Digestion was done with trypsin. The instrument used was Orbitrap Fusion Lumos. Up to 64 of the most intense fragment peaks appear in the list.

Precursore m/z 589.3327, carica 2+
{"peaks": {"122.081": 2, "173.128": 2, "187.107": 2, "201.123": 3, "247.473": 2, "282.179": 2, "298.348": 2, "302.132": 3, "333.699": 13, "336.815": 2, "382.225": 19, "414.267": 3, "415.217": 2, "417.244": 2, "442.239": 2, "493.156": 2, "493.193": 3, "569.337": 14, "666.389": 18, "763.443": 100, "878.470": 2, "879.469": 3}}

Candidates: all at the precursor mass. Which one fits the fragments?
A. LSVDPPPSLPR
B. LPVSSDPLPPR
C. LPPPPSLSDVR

Answer: A (LSVDPPPSLPR). Totals of matched b and y ions: 8 for A, 0 for B and 0 for C.

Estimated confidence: 0.99
Identified fragments: 173.128: a2; 187.107: int(SV); 201.123: b2; 282.179: b3-H2O; 302.132: int(SVD); 333.699: y6²⁺; 382.225: y7²⁺; 415.217: b4; 569.337: y5; 666.389: y6; 763.443: y7; 878.470: y8; 879.469: y8+i